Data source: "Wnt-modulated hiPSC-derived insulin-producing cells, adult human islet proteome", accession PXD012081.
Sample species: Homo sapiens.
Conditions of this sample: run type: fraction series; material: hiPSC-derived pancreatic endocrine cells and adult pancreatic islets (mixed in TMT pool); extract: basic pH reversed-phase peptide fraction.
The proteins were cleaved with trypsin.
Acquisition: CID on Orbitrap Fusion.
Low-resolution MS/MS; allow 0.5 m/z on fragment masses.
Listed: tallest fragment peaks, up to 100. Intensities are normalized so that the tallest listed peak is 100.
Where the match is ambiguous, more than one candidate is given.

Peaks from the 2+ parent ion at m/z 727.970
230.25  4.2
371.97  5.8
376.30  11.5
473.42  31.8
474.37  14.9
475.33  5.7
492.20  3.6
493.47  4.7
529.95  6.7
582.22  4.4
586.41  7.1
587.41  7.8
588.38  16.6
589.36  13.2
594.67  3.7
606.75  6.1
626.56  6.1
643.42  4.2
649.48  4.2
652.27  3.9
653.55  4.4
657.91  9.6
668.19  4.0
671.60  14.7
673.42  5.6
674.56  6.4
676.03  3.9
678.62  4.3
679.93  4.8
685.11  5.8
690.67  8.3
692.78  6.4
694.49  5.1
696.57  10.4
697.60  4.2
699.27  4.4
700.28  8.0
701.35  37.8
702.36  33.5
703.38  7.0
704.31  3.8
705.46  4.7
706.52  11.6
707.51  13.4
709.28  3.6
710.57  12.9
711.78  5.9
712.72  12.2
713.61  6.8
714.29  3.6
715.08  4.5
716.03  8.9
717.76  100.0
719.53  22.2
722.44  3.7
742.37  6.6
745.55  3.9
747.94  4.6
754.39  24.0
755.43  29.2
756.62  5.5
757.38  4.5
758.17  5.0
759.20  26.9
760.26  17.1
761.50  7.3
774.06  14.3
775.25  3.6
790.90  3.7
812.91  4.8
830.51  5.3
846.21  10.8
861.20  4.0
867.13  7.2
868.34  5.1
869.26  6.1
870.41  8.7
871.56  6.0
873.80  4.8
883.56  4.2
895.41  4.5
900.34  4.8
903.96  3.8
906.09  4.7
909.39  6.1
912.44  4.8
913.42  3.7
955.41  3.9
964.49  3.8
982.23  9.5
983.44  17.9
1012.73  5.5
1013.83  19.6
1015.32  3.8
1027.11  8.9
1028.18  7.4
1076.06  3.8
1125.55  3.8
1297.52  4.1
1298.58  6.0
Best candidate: [TMT6plex]-TGSLLPALPK[TMT6plex] [secure, 99%]
Theoretical neutral mass: 1453.9274 Da
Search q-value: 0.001
Protein: Low-density lipoprotein receptor-related protein 2 (LRP2, P98164)
Precursor neutral mass: 1453.925 Da
Stretches of unproven order: T1-L4, P6-A7
Assignments: y1 at 376.30 | y2 at 473.42 | y3 at 586.41 | b4 at 588.38 | b5 at 701.35 | y5 at 754.39